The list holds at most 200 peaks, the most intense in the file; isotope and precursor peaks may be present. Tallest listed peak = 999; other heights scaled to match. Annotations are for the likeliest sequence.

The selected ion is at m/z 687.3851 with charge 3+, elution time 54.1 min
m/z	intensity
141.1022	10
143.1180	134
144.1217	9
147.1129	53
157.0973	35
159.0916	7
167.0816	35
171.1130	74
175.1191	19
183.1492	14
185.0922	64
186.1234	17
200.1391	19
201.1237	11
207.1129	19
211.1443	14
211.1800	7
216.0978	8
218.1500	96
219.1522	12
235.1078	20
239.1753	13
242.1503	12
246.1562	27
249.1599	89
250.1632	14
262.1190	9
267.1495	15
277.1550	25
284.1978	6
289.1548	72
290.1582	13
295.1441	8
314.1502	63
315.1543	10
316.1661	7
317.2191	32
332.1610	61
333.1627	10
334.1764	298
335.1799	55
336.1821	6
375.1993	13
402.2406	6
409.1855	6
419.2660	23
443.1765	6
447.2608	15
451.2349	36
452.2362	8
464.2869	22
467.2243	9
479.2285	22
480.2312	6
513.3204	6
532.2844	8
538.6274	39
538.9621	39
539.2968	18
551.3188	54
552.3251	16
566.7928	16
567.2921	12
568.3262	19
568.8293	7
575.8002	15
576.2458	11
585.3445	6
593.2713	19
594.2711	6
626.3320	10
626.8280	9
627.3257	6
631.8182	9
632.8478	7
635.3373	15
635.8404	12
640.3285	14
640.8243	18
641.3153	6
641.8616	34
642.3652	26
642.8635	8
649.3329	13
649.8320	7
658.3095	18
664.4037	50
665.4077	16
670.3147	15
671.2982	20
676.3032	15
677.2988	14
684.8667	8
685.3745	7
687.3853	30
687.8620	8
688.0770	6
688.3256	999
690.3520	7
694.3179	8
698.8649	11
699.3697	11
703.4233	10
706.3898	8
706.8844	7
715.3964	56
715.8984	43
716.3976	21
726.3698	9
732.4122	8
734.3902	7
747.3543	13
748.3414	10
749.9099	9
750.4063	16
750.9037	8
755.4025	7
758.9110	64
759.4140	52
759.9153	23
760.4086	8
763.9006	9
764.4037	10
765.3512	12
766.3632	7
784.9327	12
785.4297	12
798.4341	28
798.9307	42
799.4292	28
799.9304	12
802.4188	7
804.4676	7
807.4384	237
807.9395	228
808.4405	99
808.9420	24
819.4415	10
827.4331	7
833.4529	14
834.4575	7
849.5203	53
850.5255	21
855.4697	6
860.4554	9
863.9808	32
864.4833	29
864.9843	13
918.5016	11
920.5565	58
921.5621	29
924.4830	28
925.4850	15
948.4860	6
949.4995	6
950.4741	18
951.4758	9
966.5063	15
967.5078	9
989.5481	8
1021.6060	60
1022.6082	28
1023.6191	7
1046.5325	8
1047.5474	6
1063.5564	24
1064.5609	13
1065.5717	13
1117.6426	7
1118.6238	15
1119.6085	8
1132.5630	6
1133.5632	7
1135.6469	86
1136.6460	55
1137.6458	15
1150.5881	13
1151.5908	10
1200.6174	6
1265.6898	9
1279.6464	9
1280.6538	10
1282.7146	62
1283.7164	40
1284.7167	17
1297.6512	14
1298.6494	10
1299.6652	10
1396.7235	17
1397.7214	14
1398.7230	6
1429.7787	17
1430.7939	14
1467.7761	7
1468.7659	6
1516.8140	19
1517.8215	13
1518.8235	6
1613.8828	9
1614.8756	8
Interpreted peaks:
- a2, 143.1180
- a2 isotope, 144.1217
- y1, 147.1129
- internal PS-CO, 157.0973
- internal PS-H2O, 167.0816
- b2, 171.1130
- internal LP-CO, 183.1492
- internal PS, 185.0922
- y2-H2O, 200.1391
- y2-NH3, 201.1237
- internal SF-CO, 207.1129
- internal LP, 211.1443
- internal NT, 216.0978
- y2, 218.1500
- y2 isotope, 219.1522
- internal SF, 235.1078
- internal LY-CO, 249.1599
- internal LY-CO isotope, 250.1632
- internal FN, 262.1190
- internal FF-CO, 267.1495
- internal LY, 277.1550
- internal FF, 295.1441
- internal PSF-H2O, 314.1502
- internal PSF-H2O isotope, 315.1543
- b3-H2O, 316.1661
- y3, 317.2191
- internal PSF, 332.1610
- internal PSF isotope, 333.1627
- b3, 334.1764
- b3 isotope, 335.1799
- b3 2nd isotope, 336.1821
- internal FFN, 409.1855
- a4, 419.2660
- b4, 447.2608
- y4, 464.2869
- internal PSFF, 479.2285
- internal PSFF isotope, 480.2312
- y5, 551.3188
- y5 isotope, 552.3251
- y10 2+, 568.3262
- y10 2+ isotope, 568.8293
- internal PSFFN, 593.2713
- internal PSFFN isotope, 594.2711
- y11 2+, 641.8616
- y11 2+ isotope, 642.3652
- y11 2+ 2nd isotope, 642.8635
- y6, 664.4037
- y6 isotope, 665.4077
- b12-NH3 2+, 690.3520
- internal PSFFNT, 694.3179
- b12 2+, 698.8649
- b12 2+ isotope, 699.3697
- y12-H2O 2+, 706.3898
- y12 2+, 715.3964
- y12 2+ isotope, 715.8984
- y12 2+ 2nd isotope, 716.3976
- y13-H2O 2+, 749.9099
- b13 2+, 755.4025
- y13 2+, 758.9110
- y13 2+ isotope, 759.4140
- y13 2+ 2nd isotope, 759.9153
- y14-H2O 2+, 798.4341
- b14 2+, 798.9307
- b14 2+ isotope, 799.4292
- b14 2+ 2nd isotope, 799.9304
- y14 2+, 807.4384
- y14 2+ isotope, 807.9395
- y14 2+ 2nd isotope, 808.4405
- y14 2+ 3rd isotope, 808.9420
- y7, 849.5203
- y7 isotope, 850.5255
- y15-NH3 2+, 855.4697
- y15 2+, 863.9808
- y15 2+ isotope, 864.4833
- y15 2+ 2nd isotope, 864.9843
- y8, 920.5565
- y8 isotope, 921.5621
- y9, 1021.6060
- y9 isotope, 1022.6082
- y9 2nd isotope, 1023.6191
- y10-H2O, 1117.6426
- y10-NH3, 1118.6238
- y10, 1135.6469
- y10 isotope, 1136.6460
- y10 2nd isotope, 1137.6458
- y11-NH3, 1265.6898
- y11, 1282.7146
- y11 isotope, 1283.7164
- y11 2nd isotope, 1284.7167
- b12, 1396.7235
- b12 isotope, 1397.7214
- b12 2nd isotope, 1398.7230
- y12, 1429.7787
- y12 isotope, 1430.7939
- y13, 1516.8140
- y13 isotope, 1517.8215
- y13 2nd isotope, 1518.8235
- y14, 1613.8828
- y14 isotope, 1614.8756
Call: GLYLPSFFNTAK(cam)LSFVAK
Estimated confidence: 90%
Modified residues: carbamidomethylation on K12
Formula: C100H150N22O25
Error: +9.3 ppm
Share of listed intensity explained: 61%
Bonds covered: 16 of 17
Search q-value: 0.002
Residues whose order the peaks leave open: G1-L2

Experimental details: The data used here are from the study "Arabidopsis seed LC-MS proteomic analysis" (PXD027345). The sample originates from Arabidopsis thaliana. The sample: strain: Columbia-0; material: germinating seeds; genotype: wild type; extract: total protein, chloroform/methanol precipitation, tryptic digest. The peptides result from digestion with trypsin. Fragmentation: HCD; instrument: Q Exactive HF.